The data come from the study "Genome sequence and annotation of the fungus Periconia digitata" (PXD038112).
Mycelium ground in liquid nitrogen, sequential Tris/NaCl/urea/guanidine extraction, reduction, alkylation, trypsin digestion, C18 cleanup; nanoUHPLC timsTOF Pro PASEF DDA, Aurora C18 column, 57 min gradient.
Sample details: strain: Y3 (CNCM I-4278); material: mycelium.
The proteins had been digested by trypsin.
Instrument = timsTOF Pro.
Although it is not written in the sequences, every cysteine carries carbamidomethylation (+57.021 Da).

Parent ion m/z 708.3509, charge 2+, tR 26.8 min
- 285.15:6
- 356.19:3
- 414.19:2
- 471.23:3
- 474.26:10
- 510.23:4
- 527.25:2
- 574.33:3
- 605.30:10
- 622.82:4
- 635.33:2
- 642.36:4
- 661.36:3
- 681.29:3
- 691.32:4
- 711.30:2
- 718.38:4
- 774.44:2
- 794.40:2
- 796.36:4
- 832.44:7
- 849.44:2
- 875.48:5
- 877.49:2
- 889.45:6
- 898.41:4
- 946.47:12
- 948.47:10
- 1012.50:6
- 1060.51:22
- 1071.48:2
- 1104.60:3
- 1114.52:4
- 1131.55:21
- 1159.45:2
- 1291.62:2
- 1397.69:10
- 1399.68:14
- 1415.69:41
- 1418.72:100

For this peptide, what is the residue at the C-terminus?
Arginine, i.e. R.

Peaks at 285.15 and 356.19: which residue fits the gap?
Between the peaks lies a gap of 71.04, matching alanine (A), for which the residue mass is 71.04.

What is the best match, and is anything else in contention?
- NGLANGGNIMGLER (near certain)

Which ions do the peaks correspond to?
{"285.15": "b3", "356.19": "b4", "474.26": "y4", "510.23": "b6-NH3", "527.25": "b6", "605.30": "y5", "622.82": "y12++", "681.29": "b8-NH3", "718.38": "y6", "832.44": "y7", "889.45": "y8", "946.47": "y9", "1060.51": "y10", "1114.52": "y11-NH3", "1131.55": "y11", "1415.69": "parent"}

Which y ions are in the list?
y4, y5, y6, y7, y8, y9, y10, y11 and y12.

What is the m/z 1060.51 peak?
mz=1060.51; ion=y10; description=the last 10 residues (NGGNIMGLER), charge 1+